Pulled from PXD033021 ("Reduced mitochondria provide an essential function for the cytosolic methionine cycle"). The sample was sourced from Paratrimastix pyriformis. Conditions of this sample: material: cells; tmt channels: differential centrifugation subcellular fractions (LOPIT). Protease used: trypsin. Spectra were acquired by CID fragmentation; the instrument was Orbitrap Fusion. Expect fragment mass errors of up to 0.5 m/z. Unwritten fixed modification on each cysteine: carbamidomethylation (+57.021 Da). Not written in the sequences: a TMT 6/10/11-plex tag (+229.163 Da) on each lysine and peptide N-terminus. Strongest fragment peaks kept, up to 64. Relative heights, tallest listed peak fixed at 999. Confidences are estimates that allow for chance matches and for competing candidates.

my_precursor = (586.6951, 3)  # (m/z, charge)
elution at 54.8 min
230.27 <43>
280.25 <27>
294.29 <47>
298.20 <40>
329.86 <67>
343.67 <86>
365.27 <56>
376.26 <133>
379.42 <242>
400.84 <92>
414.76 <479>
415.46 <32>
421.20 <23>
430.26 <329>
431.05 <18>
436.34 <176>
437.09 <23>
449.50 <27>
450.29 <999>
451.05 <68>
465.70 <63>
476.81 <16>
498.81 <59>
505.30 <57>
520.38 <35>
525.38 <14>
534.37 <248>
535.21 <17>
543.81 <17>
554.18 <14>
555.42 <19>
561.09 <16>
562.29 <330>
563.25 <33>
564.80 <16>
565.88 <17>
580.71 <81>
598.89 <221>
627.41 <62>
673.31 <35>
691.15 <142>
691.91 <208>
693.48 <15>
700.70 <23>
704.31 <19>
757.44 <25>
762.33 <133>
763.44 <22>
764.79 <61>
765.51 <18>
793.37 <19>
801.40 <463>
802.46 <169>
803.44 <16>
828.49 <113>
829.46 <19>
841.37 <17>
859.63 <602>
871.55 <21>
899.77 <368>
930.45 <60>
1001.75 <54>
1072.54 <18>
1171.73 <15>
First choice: KVAAAPAEGEK
Chance of being right: 0.99
Molecular formula: C70[13C]12H139N16[15N]3O22 | Precursor mass error: -1.2 ppm | Share of listed intensity explained: 59% | Cleavages seen: 10 of 10 | Precursor neutral mass: 1757.063 Da | Order taken from the database: none
Assigned peaks: b5^2+ at 450.29, b4^2+ at 414.76, y3 at 562.29, y6^2+ at 430.26, b7^2+ at 534.37, b3^2+ at 379.42, b8^2+ at 598.89, b10^2+ at 691.91, y5 at 762.33, y1 at 376.26, b4 at 828.49, b2^2+ at 343.67, precursor-18^3+ at 580.71, y7^2+ at 465.70, b9^2+ at 627.41, y7 at 930.45, b6^2+ at 498.81, y2 at 505.30, b1^2+ at 294.29, y4-18 at 673.31, y3 iso1 at 563.25, b3 at 757.44, y6-18^2+ at 421.20, y5 iso1 at 763.44, b4 iso1 at 829.46, y9 at 1072.54